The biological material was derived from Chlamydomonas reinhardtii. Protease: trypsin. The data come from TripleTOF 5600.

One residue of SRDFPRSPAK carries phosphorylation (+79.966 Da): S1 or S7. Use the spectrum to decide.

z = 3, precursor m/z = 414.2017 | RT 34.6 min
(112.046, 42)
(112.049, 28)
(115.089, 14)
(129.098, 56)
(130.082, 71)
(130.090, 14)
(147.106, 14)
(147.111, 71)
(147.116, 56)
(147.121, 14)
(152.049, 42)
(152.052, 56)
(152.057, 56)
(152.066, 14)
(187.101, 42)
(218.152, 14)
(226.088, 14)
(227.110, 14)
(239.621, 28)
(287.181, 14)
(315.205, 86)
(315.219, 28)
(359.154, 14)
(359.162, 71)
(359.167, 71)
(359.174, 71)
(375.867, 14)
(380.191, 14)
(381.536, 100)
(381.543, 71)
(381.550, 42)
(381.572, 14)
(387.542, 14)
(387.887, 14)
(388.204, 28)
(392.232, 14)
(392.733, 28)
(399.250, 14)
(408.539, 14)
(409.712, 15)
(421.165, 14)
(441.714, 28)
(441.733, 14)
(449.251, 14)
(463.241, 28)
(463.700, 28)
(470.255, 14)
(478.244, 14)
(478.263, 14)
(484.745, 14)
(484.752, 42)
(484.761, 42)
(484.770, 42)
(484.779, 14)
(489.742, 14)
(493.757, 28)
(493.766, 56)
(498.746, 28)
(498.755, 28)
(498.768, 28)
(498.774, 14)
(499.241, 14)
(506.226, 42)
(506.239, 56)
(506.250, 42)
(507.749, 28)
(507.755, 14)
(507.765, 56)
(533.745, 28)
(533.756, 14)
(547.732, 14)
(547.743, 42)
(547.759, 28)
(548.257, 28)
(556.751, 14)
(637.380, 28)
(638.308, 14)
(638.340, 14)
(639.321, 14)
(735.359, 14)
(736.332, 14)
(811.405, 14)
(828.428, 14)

The site is S7: SRDFPRS[+79.9663]PAK. A modification at S7 accounts for b3 at 359.167, y7++ at 441.714 and b4 at 506.239, whereas one at S1 does not.

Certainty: 0.99
Assignments:
- 315.205: y3
- 147.111: y1
- 359.167: b3
- 359.174: y6-H2O++
- 381.543: precursor-H3PO4+++
- 506.239: b4
- 547.743: b9++
- 392.733: y7-H3PO4++
- 441.714: y7++
- 463.241: b8-H3PO4++
- 463.700: b7++
- 498.755: b9-H3PO4++
- 637.380: y6-H3PO4
- 218.152: y2
- 227.110: b2-NH3
- 380.191: b6++
- 478.244: a4
- 638.308: y5
- 735.359: y6